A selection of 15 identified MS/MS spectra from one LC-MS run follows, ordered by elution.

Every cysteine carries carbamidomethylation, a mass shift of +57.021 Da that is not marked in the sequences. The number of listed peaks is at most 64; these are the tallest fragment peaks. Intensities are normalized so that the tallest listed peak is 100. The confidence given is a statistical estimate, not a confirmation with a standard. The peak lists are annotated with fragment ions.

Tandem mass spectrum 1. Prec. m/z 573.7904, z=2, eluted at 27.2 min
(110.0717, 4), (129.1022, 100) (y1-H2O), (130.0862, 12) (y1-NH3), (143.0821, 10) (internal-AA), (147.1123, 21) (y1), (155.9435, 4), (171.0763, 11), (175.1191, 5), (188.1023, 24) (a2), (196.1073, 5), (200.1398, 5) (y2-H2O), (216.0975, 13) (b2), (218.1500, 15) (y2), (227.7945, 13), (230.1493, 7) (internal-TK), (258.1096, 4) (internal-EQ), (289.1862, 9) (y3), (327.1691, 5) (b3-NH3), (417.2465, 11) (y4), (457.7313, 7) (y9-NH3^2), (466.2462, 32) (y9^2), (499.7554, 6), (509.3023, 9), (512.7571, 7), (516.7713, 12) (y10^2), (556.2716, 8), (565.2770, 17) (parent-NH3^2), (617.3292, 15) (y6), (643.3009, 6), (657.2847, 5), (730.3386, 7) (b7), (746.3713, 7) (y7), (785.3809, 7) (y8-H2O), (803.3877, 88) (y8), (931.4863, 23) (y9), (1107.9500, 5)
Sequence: NTKGEAEQAAK
Confidence in the match: 99%
Close rivals: none
Chemical formula: C46H79N15O19; Intensity explained: 84%; Cleavages seen: 9 of 10; Observed mass: 1145.566 Da; Order taken from the database: A6-E7

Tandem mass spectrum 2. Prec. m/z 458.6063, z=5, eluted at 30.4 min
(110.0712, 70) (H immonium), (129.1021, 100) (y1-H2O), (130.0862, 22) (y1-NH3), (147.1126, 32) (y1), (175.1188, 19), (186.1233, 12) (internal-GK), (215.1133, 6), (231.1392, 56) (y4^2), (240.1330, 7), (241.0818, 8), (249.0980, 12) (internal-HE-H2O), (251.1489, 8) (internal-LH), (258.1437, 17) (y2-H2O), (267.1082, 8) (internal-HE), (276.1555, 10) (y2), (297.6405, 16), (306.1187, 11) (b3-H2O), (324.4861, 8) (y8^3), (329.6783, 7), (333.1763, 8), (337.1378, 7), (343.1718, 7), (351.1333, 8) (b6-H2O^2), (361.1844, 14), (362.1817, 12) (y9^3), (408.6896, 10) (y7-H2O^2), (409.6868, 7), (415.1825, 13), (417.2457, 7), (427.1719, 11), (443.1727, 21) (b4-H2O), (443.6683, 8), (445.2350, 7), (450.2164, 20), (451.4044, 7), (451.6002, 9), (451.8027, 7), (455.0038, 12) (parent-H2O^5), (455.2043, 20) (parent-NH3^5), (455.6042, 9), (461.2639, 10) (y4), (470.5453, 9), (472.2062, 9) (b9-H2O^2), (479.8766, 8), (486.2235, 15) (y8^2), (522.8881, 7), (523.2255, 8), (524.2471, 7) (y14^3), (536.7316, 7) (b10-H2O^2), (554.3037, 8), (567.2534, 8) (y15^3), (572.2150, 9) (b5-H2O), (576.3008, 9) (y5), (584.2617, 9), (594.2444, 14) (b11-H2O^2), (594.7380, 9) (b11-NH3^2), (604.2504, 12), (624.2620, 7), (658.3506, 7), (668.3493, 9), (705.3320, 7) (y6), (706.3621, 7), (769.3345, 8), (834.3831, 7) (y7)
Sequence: EGHHEEGGKEDLHEEDGKEK
Confidence in the match: 99%
Close rivals: none
Chemical formula: C93H141N29O39; Intensity explained: 65%; Cleavages seen: 10 of 19; Observed mass: 2287.995 Da; Order taken from the database: E1-E5, G7-D11, G17-K18

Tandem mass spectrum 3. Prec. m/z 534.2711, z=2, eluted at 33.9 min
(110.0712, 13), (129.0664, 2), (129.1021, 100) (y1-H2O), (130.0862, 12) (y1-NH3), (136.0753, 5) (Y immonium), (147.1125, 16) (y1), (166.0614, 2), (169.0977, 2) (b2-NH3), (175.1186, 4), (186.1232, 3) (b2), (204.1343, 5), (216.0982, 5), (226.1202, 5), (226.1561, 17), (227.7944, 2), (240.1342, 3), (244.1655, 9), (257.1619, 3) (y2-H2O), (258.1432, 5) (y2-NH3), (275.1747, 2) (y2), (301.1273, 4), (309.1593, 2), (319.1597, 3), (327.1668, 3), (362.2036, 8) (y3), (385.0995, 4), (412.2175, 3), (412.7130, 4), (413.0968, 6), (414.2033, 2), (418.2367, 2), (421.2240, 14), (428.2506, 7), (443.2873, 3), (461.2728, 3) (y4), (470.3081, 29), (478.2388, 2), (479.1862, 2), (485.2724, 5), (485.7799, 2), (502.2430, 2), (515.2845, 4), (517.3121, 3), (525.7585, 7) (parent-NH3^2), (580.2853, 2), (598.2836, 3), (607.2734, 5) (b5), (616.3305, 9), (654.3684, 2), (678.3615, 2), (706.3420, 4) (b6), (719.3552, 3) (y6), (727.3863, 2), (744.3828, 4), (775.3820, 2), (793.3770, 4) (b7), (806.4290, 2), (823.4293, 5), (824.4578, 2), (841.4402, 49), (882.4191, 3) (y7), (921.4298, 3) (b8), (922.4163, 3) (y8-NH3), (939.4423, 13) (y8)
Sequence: KGYEEVSQK
Confidence in the match: 99%
Close rivals: none
Chemical formula: C46H74N12O17; Intensity explained: 44%; Cleavages seen: 7 of 8; Observed mass: 1066.528 Da; Order taken from the database: none

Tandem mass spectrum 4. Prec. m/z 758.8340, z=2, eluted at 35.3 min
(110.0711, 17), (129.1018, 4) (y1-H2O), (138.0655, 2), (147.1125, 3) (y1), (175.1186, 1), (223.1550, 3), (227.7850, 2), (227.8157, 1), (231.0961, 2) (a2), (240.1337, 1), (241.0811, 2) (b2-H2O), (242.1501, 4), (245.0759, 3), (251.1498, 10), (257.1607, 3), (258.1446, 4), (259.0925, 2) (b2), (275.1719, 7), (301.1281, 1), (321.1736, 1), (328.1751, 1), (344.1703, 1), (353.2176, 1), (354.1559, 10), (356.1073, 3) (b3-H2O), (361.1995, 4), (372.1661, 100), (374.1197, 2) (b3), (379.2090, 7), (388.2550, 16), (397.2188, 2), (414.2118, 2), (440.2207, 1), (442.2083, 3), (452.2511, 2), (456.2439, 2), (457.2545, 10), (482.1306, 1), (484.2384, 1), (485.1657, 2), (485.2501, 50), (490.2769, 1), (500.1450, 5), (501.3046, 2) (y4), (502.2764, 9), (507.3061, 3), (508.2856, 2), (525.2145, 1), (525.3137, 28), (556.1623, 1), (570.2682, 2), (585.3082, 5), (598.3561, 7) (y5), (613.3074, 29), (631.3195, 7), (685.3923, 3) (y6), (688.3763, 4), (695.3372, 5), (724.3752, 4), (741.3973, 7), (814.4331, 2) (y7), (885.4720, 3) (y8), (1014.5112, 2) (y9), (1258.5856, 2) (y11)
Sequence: EEDEEAESPPEKK
Confidence in the match: 90%
Close rivals: none
Chemical formula: C62H97N15O29; Intensity explained: 9%; Cleavages seen: 9 of 12; Observed mass: 1515.653 Da; Order taken from the database: P10-K12

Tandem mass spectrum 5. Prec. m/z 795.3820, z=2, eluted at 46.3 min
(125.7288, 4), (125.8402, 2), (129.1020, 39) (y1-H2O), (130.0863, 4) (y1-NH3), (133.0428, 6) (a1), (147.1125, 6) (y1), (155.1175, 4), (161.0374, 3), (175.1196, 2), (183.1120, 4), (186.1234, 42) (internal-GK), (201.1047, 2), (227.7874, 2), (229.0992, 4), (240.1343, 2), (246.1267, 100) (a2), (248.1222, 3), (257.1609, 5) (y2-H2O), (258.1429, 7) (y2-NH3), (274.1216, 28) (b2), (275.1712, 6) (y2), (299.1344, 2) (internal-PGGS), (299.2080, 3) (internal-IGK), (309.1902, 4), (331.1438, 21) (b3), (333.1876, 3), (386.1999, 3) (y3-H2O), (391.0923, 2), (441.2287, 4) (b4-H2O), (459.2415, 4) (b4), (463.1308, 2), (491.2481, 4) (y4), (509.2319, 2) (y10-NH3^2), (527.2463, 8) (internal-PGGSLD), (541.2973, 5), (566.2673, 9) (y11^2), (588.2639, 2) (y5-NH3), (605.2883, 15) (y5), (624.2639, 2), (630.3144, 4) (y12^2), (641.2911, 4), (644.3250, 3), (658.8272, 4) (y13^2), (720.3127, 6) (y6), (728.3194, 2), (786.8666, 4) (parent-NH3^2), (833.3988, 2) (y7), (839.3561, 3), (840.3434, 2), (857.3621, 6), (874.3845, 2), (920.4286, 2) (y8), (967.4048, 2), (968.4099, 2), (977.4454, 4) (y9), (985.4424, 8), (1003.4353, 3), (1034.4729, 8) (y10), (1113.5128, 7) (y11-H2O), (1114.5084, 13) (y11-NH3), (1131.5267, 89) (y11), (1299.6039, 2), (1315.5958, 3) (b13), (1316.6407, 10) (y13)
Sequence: CIGKPGGSLDNSEQK
Confidence in the match: 99%
Close rivals: none
Chemical formula: C64H108N20O25S; Intensity explained: 84%; Cleavages seen: 12 of 14; Observed mass: 1588.749 Da; Order taken from the database: C1-I2, S12-E13

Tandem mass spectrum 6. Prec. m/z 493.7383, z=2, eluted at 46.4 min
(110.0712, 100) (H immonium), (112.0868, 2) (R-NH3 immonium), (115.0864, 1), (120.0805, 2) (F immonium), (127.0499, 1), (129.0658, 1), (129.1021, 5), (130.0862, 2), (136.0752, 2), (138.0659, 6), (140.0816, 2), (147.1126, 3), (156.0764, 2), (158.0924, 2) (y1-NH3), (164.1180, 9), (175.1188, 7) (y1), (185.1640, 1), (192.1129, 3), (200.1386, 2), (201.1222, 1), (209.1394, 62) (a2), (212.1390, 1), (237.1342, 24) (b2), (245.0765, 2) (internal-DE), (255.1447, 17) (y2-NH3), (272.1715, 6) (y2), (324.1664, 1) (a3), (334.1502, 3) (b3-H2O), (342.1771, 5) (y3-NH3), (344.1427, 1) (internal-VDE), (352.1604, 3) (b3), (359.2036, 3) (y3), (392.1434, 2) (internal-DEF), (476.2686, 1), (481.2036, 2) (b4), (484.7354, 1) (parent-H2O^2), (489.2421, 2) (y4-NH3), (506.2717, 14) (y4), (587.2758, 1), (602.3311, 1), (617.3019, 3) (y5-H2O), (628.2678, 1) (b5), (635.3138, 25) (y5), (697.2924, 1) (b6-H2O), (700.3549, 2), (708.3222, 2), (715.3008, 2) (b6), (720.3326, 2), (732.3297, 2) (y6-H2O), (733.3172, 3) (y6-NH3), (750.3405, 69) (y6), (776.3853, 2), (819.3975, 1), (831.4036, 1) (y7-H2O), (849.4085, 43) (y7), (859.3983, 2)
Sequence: HVDEFSPR
Confidence in the match: 99%
Close rivals: none
Chemical formula: C43H63N13O14; Intensity explained: 88%; Cleavages seen: 7 of 7; Observed mass: 985.462 Da; Order taken from the database: none

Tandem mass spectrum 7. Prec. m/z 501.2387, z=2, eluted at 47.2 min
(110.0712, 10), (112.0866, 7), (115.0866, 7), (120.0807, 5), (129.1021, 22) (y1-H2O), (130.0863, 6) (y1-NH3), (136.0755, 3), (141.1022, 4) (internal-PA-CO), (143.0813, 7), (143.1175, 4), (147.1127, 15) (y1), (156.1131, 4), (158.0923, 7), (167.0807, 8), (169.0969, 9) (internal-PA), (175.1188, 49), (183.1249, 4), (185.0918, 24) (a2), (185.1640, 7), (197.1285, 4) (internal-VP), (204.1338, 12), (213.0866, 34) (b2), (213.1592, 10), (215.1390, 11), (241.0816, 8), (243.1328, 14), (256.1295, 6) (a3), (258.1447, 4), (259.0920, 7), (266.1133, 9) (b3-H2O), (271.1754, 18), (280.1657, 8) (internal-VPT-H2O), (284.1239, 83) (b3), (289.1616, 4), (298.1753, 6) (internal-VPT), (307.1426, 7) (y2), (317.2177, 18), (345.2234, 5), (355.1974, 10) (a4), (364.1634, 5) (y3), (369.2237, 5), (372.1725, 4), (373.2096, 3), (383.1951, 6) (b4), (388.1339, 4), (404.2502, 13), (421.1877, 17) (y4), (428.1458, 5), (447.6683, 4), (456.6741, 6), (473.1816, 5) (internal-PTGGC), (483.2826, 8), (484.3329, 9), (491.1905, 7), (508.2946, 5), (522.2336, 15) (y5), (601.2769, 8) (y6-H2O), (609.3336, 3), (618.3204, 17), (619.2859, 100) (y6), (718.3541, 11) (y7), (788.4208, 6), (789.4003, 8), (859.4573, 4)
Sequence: DPAVPTGGCK
Confidence in the match: 99%
Close rivals: none
Chemical formula: C41H68N12O15S; Intensity explained: 55%; Cleavages seen: 8 of 9; Observed mass: 1000.463 Da; Order taken from the database: D1-P2

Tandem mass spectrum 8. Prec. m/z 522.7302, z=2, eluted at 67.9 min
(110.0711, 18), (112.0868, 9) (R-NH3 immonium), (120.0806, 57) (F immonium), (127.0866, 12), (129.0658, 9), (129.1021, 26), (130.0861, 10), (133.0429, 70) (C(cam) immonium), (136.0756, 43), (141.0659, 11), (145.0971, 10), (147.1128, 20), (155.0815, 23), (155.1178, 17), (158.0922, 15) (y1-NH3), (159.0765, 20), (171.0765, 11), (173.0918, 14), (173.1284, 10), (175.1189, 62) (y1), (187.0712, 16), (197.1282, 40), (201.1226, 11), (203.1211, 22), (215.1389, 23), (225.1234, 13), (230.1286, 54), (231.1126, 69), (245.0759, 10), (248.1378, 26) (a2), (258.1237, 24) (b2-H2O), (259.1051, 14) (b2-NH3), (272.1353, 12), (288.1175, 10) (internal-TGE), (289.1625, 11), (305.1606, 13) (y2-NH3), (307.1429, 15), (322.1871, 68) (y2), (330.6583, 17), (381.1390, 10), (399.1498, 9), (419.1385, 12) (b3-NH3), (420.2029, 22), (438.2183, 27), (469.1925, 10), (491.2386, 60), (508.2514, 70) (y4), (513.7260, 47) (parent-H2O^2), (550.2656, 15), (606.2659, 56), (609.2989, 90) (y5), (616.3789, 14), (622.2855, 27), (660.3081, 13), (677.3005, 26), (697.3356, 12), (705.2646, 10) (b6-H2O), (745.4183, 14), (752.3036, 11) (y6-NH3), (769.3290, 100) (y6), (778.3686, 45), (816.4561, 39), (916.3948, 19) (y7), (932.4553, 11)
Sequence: QFCTGEFR
Confidence in the match: 99%
Close rivals: none
Chemical formula: C45H65N13O14S; Intensity explained: 43%; Cleavages seen: 6 of 7; Observed mass: 1043.446 Da; Order taken from the database: G5-E6
Probably co-isolated: ELEDATETADAMNR, 3+, precursor 522.56. Ions: y2 289.1625, y3 420.2029, y4 491.2386, y5 606.2659, y6 677.3005

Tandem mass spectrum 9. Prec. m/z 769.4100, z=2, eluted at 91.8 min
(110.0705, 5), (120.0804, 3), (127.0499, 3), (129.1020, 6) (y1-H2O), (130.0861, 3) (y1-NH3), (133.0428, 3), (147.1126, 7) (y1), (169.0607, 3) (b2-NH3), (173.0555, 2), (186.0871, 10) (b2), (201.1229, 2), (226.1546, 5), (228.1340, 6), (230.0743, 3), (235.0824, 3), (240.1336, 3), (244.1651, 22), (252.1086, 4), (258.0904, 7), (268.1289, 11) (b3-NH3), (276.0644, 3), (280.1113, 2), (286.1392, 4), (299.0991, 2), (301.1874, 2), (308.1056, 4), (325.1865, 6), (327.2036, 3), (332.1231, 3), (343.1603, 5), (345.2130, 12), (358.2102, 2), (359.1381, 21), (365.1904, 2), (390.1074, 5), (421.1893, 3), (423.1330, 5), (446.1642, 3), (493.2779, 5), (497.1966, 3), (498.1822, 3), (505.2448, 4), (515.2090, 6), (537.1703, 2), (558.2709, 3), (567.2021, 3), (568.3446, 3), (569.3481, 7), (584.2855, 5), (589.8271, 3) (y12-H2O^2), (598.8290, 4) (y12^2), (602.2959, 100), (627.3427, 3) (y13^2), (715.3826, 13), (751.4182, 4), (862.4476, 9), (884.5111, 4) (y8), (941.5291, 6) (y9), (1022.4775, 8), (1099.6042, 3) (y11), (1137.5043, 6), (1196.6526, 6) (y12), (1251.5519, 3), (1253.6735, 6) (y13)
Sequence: GQVGPGTGPLELEGVK
Confidence in the match: 90%
Close rivals: none
Chemical formula: C67H112N18O23; Intensity explained: 18%; Cleavages seen: 7 of 15; Observed mass: 1536.805 Da; Order taken from the database: G1-Q2, G6-T7, P9-V15
Probably co-isolated: GDLNDCFIPCTPK, 2+, precursor 768.84. Ions: b2 173.0555, y2 244.1651, b3 286.1392, y3 345.2130, y4 505.2448, b5 515.2090, y5 602.2959, y6 715.3826, y7 862.4476, y8 1022.4775, y9 1137.5043, y10 1251.5519

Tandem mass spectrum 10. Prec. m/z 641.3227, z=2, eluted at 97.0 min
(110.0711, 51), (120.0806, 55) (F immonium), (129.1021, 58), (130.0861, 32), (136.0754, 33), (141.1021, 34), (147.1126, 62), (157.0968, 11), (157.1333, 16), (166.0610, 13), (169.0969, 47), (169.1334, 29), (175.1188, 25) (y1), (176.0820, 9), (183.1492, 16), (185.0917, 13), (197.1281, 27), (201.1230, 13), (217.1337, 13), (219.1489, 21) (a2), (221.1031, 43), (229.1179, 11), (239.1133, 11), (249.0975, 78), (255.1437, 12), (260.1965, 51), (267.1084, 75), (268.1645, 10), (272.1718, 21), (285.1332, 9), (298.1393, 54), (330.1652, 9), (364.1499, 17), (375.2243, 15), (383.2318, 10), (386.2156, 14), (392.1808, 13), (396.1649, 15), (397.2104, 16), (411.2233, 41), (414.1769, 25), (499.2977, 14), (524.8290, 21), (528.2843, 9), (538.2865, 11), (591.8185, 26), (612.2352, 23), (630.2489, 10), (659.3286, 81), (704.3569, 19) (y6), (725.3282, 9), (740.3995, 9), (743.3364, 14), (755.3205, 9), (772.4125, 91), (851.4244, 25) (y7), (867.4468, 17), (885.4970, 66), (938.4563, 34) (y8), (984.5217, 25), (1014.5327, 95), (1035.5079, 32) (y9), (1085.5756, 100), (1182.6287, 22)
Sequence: FVPSFSAEIER
Confidence in the match: 90%
Close rivals: none
Chemical formula: C59H88N14O18; Intensity explained: 11%; Cleavages seen: 5 of 10; Observed mass: 1280.631 Da; Order taken from the database: F1-V2, S6-E10
Probably co-isolated: VPAELICLNPR, 2+, precursor 641.35. Ions: b2 197.1281, b3 268.1645, y2 272.1718, y3 386.2156, b4 397.2104, y4 499.2977, y5 659.3286, y6 772.4125, y7 885.4970, y8 1014.5327, y9 1085.5756, y10 1182.6287

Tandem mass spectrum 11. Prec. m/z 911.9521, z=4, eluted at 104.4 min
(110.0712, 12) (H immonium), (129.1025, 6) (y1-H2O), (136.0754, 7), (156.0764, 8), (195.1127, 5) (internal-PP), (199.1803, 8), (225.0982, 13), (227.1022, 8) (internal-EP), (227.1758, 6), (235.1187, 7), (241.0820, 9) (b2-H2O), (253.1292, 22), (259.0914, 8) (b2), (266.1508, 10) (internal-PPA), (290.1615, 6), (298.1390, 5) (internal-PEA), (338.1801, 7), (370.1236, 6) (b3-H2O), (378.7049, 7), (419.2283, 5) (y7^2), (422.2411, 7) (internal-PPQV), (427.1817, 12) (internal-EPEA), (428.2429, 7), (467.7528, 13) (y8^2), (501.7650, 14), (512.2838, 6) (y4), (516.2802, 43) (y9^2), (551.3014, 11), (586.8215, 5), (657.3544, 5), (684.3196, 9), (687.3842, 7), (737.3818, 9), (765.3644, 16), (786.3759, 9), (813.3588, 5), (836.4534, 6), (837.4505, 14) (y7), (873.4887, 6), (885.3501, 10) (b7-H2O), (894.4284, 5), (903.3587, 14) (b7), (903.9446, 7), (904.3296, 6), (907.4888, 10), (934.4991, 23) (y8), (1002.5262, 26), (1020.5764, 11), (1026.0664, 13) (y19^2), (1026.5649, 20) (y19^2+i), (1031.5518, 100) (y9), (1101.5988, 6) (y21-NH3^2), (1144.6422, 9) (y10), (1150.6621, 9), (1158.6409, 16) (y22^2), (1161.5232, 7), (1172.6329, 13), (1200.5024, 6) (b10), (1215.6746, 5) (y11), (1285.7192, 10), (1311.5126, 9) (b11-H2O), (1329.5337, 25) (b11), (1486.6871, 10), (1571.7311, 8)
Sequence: EEEEEKEPEAEPPAPPQVSVEVALPPPVEHEVK
Confidence in the match: 90%
Close rivals: none
Chemical formula: C161H250N38O58; Intensity explained: 57%; Cleavages seen: 11 of 32; Observed mass: 3643.779 Da; Order taken from the database: E3-E7, P8-A10, P12-A14, P15-V22, P27-E29, H30-K33

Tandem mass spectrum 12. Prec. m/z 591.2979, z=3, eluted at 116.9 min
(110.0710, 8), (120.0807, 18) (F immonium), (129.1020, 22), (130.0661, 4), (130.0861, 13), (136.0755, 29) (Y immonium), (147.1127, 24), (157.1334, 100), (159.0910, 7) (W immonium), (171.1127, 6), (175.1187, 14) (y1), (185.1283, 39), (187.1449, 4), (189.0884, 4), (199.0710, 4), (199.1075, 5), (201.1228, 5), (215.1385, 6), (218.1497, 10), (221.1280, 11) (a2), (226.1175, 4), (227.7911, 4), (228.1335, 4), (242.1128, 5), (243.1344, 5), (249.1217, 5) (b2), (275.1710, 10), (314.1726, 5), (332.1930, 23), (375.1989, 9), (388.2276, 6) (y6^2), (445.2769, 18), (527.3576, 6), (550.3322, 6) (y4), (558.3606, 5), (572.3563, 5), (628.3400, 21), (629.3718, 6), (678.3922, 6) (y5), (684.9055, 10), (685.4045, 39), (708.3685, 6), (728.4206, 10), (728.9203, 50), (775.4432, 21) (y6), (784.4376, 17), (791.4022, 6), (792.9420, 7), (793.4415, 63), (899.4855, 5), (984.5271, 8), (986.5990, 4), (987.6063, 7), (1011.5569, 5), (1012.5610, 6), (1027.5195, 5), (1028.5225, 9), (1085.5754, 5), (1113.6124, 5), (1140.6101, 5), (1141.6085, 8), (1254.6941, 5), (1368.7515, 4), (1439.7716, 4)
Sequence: TFSNWPTYPQLYVR
Confidence in the match: 90%
Close rivals: none
Chemical formula: C85H118N20O22; Intensity explained: 15%; Cleavages seen: 5 of 13; Observed mass: 1770.872 Da; Order taken from the database: T1-F2, S3-Y8, L11-V13
Probably co-isolated: ALESPERPFLAILGGAK, 3+, precursor 590.34. Ions: y1 147.1127, b2 185.1283, y2 218.1497, y3 275.1710, b3 314.1726, y4 332.1930, y5 445.2769, y6 558.3606, y10 986.5990, b9 1027.5195

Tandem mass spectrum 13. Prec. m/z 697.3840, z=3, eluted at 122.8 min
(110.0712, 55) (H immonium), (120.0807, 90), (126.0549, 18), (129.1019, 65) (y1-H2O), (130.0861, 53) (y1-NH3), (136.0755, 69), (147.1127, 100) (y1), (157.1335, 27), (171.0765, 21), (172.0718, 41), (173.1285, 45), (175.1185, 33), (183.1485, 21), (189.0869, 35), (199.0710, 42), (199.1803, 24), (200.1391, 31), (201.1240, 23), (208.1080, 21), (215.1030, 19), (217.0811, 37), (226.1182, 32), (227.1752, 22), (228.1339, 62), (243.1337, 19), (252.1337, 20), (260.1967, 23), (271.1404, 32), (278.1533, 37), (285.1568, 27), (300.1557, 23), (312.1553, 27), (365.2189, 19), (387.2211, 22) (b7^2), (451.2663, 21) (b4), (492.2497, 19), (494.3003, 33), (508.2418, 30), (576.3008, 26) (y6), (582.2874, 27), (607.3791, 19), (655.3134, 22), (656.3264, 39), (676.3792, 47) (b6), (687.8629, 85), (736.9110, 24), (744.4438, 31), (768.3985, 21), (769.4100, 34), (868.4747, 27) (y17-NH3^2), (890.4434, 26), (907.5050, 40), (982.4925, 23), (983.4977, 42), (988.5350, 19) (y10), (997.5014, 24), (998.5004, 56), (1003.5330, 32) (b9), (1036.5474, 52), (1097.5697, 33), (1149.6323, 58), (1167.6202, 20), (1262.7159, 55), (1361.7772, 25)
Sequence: SHILPQPMVVADLLGDSAVK
Confidence in the match: 90%
Close rivals: none
Chemical formula: C93H156N24O28S; Intensity explained: 21%; Cleavages seen: 7 of 19; Observed mass: 2089.130 Da; Order taken from the database: S1-L4, P5-Q6, M8-V9, A11-L14, G15-V19
Probably co-isolated: ESIGNVQVLLEYHIAYLK, 3+, precursor 697.05. Ions: b2 217.0811, y2 260.1967, y4 494.3003, y5 607.3791, y6 744.4438, y7 907.5050, y8 1036.5474, y9 1149.6323, y10 1262.7159, y11 1361.7772

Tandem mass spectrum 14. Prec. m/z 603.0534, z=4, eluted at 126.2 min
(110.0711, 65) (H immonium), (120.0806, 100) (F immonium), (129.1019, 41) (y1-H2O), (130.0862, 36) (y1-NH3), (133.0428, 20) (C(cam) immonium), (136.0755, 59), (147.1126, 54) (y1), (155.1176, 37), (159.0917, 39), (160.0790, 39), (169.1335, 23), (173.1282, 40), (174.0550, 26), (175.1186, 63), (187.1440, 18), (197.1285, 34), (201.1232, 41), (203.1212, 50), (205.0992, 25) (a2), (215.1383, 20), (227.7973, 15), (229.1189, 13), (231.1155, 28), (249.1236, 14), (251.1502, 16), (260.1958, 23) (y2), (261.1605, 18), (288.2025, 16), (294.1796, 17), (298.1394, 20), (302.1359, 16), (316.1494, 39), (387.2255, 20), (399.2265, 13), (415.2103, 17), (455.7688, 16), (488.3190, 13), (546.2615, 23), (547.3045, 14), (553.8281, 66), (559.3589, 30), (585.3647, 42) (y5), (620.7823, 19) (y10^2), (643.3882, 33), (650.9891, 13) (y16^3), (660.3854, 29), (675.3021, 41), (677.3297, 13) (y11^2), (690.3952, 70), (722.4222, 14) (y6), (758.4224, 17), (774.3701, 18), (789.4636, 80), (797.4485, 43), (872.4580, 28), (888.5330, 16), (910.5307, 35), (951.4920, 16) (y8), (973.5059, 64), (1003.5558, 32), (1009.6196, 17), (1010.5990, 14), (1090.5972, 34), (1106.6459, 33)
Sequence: MTLLHFLAELCENDHPEVLK
Confidence in the match: 90%
Close rivals: none
Chemical formula: C107H169N27O32S2; Intensity explained: 24%; Cleavages seen: 8 of 19; Observed mass: 2408.184 Da; Order taken from the database: M1-L4, H5-E9, C11-E12, N13-D14, P16-V18

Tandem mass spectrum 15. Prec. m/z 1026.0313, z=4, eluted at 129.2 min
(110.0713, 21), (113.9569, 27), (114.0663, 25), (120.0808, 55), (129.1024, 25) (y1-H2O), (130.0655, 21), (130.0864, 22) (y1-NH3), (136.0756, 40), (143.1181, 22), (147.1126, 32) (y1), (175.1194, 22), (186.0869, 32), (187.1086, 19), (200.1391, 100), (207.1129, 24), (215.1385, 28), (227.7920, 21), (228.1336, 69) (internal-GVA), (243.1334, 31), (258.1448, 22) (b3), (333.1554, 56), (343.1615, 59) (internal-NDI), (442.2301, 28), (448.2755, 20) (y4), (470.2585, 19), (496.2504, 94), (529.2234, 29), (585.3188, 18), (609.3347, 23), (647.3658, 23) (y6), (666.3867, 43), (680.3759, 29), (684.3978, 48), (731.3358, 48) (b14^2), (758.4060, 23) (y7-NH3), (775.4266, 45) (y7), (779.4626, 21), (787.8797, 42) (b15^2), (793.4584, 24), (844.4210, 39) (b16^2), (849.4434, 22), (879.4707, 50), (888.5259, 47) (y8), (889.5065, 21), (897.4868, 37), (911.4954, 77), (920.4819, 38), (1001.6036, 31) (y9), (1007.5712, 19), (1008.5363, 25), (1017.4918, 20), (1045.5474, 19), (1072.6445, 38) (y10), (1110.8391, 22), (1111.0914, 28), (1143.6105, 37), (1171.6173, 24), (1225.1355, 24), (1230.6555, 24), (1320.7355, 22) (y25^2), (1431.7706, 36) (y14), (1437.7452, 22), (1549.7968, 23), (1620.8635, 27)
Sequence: TGVACSVSQAQKDELILEGNDIELVSNSAALIQQATTVK
Confidence in the match: 90%
Close rivals: none
Chemical formula: C173H294N48O64S; Intensity explained: 30%; Cleavages seen: 12 of 38; Observed mass: 4100.096 Da; Order taken from the database: T1-V3, A4-E14, L17-V25, S26-A29, Q34-A35, T36-V38

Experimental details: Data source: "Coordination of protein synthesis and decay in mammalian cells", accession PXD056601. Derived from Mus musculus. The digest was prepared with trypsin. Setup: Orbitrap Exploris 480, HCD.